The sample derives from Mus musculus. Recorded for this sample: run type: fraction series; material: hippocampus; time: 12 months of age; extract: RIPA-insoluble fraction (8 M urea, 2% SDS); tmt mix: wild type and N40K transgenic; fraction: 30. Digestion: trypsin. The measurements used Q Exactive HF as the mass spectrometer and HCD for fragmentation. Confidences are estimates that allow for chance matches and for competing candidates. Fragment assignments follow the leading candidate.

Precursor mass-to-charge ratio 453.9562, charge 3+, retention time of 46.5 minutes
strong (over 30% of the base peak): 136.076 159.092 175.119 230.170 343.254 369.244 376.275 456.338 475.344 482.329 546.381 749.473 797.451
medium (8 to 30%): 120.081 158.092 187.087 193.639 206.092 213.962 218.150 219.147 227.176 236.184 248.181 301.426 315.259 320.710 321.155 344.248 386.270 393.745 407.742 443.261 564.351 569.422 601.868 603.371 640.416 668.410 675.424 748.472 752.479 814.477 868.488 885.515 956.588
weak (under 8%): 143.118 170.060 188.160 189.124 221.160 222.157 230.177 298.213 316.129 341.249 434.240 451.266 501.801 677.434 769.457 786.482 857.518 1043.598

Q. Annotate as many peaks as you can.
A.
imm(W): 159.092
b1++: 193.639
whole tag: 230.170
y1: 376.275
b1: 386.270
b4++: 407.742
b5++: 443.261
y2: 475.344
b2-NH3: 482.329
y3: 546.381
b3-NH3: 668.410
y4: 675.424
a4: 786.482
b4-NH3: 797.451
b4: 814.477
a5: 857.518
b5-NH3: 868.488
b5: 885.515

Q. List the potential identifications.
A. [+229.1629]-RLWEAVK[+229.1629] (0.99)

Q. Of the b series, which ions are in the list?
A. b1, b4 and b5.

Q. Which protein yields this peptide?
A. Activated CDC42 kinase 1 (Tnk2, O54967), residues 58 to 64.

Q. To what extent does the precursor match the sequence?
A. The deviation from the calculated m/z of 453.9553 is +2.0 ppm.